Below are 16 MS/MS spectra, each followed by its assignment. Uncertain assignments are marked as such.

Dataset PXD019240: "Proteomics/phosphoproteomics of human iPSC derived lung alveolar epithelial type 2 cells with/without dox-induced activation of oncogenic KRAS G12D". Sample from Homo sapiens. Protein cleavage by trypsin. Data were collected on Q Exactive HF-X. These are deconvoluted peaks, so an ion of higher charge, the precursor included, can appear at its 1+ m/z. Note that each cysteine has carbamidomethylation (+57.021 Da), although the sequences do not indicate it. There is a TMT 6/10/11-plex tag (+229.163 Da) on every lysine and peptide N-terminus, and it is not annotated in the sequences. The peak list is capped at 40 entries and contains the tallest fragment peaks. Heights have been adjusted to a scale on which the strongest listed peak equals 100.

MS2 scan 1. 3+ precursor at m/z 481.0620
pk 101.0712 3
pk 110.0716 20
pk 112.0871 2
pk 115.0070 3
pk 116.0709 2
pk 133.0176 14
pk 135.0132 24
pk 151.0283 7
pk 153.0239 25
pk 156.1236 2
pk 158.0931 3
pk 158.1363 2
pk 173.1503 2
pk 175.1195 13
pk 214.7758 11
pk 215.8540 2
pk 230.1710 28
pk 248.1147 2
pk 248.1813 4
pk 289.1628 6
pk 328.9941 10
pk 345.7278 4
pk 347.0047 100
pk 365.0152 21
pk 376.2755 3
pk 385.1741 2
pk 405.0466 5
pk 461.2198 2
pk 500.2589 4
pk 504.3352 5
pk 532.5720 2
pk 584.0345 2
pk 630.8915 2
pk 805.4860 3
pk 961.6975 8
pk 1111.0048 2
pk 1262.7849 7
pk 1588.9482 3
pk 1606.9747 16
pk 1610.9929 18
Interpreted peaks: no assignments
Plausible peptides: not identified

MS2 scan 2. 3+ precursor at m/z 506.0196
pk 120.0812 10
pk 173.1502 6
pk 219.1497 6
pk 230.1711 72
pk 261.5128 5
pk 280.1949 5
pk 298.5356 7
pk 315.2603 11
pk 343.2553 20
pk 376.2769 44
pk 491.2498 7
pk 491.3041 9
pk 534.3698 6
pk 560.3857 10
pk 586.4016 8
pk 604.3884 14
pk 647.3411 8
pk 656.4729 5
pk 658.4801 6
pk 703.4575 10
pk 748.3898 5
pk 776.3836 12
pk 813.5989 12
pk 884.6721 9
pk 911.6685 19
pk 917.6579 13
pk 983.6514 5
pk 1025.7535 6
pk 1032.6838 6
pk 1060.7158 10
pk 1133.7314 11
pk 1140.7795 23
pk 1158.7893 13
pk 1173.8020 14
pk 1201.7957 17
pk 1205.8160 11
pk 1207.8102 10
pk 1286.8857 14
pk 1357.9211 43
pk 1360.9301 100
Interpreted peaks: 230.17 (cleaved tag); 376.28 (y1); 1140.78 (b6); 343.26 (b1); 1173.80 (y6); 604.39 (y3); 813.60 (b3); 315.26 (a1); 703.46 (y4); 1060.72 (y5); 491.30 (y2); 1025.75 (b5)
Plausible peptides:
1. LIKVLDK [0.85]
2. LLKVLDK [0.10]
Formula: C63[13C]12H133N12[15N]3O16 | Calculated mass: 1515.0368 Da | Bond coverage: 6 of 6 | Order taken from the database: none

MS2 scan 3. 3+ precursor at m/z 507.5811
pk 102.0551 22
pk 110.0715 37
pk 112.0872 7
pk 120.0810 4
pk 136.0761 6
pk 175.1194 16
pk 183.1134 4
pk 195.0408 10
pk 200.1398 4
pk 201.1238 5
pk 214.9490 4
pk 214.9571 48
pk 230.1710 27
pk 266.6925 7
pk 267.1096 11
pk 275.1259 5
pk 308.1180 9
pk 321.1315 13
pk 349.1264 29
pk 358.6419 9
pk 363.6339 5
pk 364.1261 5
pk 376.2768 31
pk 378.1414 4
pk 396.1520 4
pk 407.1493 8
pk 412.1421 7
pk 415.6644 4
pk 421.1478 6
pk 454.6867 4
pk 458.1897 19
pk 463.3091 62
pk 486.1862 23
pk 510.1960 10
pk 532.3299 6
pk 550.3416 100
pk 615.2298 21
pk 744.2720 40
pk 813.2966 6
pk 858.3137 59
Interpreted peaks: no assignments
Plausible peptides: unassigned

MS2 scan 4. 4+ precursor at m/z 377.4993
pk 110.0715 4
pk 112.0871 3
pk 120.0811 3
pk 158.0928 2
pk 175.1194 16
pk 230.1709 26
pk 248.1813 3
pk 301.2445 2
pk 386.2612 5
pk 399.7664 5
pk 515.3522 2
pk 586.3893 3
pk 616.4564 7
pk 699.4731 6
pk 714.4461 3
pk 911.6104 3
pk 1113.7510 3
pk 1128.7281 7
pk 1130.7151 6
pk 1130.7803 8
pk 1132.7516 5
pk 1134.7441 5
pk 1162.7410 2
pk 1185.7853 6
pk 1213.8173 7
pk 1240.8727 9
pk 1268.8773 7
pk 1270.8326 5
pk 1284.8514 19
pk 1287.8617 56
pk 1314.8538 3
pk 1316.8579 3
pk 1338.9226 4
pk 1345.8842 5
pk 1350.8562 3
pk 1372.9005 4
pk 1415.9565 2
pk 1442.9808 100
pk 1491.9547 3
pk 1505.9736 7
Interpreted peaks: 230.17 (cleaved tag); 175.12 (y1); 1314.85 (b6-H2O); 112.09 (Imm-R-NH3); 1162.74 (b4); 158.09 (y1-NH3)
Plausible peptides:
1. KM(+15.99)AKLGR [0.50]
2. other [0.50]

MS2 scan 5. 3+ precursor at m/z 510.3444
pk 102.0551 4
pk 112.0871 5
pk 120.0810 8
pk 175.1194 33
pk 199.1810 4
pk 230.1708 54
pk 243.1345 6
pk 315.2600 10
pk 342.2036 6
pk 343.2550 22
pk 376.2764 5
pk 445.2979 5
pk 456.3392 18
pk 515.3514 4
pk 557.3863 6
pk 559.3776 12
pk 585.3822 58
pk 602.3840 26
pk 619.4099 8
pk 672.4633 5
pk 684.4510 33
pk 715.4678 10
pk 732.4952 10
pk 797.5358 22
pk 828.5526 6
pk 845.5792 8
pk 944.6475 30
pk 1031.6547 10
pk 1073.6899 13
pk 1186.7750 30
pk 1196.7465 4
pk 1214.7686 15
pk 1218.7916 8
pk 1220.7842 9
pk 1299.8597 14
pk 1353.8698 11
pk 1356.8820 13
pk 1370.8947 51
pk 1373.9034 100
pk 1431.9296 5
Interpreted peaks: 585.38 (b3); 230.17 (cleaved tag); 684.45 (b4); 175.12 (y1); 944.65 (y6); 1186.78 (y8); 602.38 (y3-NH3); 343.26 (b1); 797.54 (b5); 456.34 (b2); 1073.69 (y7); 315.26 (a1); 732.50 (y4); 715.47 (y4-NH3); 845.58 (y5); 619.41 (y3); 557.39 (a3); 828.55 (y5-NH3); 342.20 (internal-LEV); 243.13 (internal-LE); 445.30 (internal-SK); 112.09 (Imm-R-NH3); 102.06 (Imm-E); 515.35 (y2-NH3)
Plausible peptides:
1. LLEVLISKR [0.99]
Formula: C65[13C]8H131N15[15N]2O17 | Calculated mass: 1528.0118 Da | Bond coverage: 7 of 8 | Order taken from the database: S7-K8

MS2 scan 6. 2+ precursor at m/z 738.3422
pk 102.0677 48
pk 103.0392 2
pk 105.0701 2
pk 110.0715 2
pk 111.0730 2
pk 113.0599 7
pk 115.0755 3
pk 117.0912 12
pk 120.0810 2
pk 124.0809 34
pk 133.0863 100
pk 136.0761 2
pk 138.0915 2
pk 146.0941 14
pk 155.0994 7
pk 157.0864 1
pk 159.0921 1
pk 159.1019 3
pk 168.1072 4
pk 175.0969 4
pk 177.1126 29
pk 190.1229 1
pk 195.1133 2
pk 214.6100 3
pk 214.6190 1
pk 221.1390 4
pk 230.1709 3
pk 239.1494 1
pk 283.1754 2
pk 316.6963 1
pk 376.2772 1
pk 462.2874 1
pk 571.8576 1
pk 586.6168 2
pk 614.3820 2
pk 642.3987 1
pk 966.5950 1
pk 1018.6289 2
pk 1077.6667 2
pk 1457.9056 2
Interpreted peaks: no assignments
Plausible peptides: none found

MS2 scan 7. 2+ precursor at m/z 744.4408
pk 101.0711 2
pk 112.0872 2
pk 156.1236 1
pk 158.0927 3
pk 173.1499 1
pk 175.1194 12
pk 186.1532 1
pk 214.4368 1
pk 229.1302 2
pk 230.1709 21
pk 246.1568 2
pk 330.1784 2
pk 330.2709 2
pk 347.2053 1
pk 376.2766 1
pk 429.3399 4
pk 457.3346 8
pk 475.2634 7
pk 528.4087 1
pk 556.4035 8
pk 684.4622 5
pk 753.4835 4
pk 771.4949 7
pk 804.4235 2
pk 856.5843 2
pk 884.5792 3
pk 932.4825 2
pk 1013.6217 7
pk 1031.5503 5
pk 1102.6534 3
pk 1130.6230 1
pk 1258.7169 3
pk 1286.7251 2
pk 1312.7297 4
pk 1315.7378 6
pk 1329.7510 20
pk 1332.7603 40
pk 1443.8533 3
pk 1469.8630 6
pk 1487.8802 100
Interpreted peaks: no assignments
Plausible peptides: not identified

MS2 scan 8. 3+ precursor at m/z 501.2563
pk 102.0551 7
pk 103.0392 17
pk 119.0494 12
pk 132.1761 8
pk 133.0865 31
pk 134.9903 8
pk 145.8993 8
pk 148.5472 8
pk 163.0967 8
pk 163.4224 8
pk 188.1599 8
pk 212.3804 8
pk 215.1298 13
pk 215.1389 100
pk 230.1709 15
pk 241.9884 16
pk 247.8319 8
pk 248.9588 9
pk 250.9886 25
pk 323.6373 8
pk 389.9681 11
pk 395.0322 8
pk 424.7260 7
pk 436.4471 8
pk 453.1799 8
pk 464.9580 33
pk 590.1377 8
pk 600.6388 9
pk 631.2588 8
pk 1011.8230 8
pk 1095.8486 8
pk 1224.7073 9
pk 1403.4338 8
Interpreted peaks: no assignments
Plausible peptides: no reliable match

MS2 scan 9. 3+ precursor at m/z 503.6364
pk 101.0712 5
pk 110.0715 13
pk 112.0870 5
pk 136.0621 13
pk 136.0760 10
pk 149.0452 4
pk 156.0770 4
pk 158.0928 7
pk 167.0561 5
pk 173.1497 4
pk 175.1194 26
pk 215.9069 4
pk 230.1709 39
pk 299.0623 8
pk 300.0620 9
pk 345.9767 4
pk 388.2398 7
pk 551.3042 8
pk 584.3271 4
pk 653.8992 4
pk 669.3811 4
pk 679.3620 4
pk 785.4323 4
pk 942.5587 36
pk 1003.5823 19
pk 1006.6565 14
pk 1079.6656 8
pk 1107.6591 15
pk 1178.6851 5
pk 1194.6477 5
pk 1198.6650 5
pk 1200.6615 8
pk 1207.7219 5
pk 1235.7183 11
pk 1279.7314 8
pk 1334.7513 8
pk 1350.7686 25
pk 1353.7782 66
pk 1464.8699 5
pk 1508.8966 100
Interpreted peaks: 1508.90 (p); 230.17 (cleaved tag); 175.12 (y1); 1107.66 (b6); 1235.72 (b7); 136.08 (Imm-Y); 551.30 (b3); 1079.67 (a6); 388.24 (b2); 158.09 (y1-NH3); 1178.69 (y8); 1207.72 (a7); 112.09 (Imm-R-NH3); 101.07 (Imm-Q); 679.36 (b4)
Plausible peptides:
1. TGYQAKQVR [0.95]
Formula: C61[13C]8H115N17[15N]2O18 | Calculated mass: 1507.8877 Da | Bond coverage: 7 of 8 | Order taken from the database: A5-K6

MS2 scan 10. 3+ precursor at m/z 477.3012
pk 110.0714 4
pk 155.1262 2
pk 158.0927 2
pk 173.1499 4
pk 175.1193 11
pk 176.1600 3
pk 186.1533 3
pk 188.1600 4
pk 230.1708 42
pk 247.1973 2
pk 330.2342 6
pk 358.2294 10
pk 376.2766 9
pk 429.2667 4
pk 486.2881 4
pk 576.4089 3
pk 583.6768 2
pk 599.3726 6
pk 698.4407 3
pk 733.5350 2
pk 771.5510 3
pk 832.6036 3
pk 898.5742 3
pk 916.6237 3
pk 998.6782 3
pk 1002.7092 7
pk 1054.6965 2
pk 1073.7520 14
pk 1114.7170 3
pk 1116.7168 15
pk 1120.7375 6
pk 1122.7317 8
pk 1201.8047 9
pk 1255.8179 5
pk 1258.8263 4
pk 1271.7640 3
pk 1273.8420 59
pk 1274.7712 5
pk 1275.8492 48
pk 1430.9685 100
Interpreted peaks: 230.17 (cleaved tag); 175.12 (y1); 998.68 (b5); 771.55 (b3); 158.09 (y1-NH3)
Plausible peptides:
1. IKALNQER [0.50]
2. other [0.50]

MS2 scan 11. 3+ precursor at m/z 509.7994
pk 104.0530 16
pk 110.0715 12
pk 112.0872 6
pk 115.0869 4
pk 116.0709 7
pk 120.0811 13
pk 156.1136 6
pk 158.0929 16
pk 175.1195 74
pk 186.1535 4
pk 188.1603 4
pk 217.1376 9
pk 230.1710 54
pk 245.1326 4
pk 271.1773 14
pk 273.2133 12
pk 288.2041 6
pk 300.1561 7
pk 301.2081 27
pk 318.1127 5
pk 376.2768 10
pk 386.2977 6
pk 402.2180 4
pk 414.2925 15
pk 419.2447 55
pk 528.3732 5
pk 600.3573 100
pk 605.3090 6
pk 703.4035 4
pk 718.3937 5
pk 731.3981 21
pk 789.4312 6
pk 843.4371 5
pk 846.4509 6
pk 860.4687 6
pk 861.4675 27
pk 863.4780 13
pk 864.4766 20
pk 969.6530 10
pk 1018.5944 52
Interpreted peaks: no assignments
Plausible peptides: unidentified

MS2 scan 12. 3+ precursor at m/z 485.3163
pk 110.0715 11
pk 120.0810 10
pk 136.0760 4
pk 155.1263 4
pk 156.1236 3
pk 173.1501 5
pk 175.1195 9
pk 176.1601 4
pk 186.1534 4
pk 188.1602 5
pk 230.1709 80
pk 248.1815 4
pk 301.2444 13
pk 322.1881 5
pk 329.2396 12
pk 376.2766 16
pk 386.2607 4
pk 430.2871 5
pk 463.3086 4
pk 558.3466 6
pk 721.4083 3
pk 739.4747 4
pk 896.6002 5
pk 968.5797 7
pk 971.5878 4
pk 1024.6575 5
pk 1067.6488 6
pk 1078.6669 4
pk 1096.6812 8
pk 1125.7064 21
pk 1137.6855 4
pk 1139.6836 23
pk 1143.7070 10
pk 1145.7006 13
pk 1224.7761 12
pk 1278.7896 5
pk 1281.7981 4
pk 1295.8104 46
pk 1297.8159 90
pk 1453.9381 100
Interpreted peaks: 1453.94 (p); 230.17 (cleaved tag); 376.28 (y1); 558.35 (b4); 896.60 (y3); 136.08 (Imm-Y); 1078.67 (b6); 721.41 (b5)
Plausible peptides:
1. IGGTYKK [0.35]
2. other [0.65]

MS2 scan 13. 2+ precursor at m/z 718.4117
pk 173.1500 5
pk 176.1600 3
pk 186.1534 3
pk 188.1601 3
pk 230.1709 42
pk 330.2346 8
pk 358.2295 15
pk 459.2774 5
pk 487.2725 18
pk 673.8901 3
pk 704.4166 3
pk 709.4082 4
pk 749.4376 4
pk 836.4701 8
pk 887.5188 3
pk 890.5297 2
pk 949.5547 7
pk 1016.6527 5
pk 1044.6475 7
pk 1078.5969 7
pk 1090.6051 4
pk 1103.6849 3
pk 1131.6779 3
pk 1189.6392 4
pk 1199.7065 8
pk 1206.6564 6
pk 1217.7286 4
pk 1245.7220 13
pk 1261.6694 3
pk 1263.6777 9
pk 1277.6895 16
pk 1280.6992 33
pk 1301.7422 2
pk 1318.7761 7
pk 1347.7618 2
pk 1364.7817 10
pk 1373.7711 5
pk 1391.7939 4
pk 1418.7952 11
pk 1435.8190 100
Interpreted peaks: 1435.82 (p); 230.17 (cleaved tag); 487.27 (b2); 358.23 (b1); 1245.72 (b7); 330.23 (a1); 836.47 (y6); 949.55 (y7); 1078.60 (y8); 1044.65 (b5); 1016.65 (a5); 459.28 (a2); 1217.73 (a7); 709.41 (p-H2O++); 749.44 (y5); 1103.68 (a6); 673.89 (b8++); 1131.68 (b6)
Plausible peptides:
1. QELSKSNTA [0.99]
Formula: C55[13C]8H108N14[15N]2O21 | Calculated mass: 1434.8084 Da | Bond coverage: 8 of 8 | Order taken from the database: none

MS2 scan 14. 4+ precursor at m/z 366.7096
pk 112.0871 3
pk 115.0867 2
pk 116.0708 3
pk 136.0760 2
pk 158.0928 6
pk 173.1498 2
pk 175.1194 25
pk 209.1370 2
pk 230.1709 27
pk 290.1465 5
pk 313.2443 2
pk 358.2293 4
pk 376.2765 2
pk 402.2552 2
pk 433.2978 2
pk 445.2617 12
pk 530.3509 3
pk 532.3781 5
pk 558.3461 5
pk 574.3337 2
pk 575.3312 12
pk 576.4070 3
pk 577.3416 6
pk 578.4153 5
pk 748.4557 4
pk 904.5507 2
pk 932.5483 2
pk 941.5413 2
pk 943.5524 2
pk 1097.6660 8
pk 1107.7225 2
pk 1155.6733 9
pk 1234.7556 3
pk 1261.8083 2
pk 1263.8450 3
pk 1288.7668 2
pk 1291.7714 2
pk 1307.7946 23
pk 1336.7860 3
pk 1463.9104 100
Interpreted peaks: no assignments
Plausible peptides: unassigned

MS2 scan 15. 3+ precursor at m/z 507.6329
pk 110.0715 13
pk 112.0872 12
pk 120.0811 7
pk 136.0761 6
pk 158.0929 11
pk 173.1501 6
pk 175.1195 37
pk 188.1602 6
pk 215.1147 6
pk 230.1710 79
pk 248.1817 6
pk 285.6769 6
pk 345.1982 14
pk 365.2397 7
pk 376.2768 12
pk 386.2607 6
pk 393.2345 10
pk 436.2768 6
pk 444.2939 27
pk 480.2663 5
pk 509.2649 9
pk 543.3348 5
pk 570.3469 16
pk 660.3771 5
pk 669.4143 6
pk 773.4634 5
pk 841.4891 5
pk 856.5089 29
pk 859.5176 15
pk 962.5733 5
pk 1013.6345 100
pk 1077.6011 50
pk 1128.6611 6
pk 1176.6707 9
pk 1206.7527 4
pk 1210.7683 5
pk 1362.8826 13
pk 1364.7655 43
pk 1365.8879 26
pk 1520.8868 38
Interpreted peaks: 1013.63 (y7); 230.17 (cleaved tag); 1077.60 (b5); 1520.89 (p); 175.12 (y1); 444.29 (y4); 570.35 (internal-DPK); 112.09 (Imm-R-NH3); 158.09 (y1-NH3); 393.23 (b1); 1176.67 (b6); 365.24 (a1); 669.41 (internal-PKDV); 215.11 (y2-NH3); 136.08 (Imm-Y); 1128.66 (y8); 962.57 (b4); 480.27 (a2)
Plausible peptides:
1. YDPKDVIGR [0.95]
Formula: C63[13C]8H115N15[15N]2O19 | Calculated mass: 1519.8764 Da | Bond coverage: 6 of 8 | Order taken from the database: P3-K4, I7-G8

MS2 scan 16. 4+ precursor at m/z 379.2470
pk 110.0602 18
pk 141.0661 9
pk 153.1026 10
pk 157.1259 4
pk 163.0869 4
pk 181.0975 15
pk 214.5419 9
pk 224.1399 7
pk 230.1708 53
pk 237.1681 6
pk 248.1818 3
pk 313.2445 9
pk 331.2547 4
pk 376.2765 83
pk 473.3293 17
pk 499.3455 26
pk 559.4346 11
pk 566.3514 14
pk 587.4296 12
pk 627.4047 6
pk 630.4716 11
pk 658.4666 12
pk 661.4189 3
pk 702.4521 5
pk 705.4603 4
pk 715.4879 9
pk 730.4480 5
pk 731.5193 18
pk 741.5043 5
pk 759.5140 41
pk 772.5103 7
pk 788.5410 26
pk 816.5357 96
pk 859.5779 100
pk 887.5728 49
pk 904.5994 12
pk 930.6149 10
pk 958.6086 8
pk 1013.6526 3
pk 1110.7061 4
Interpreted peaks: 816.54 (b3); 376.28 (y1); 230.17 (cleaved tag); 788.54 (a3); 473.33 (y2); 587.43 (b1); 559.43 (a1); 715.49 (b2); 237.17 (y2++)
Plausible peptides:
1. KQTQPPK [0.70]
2. other [0.30]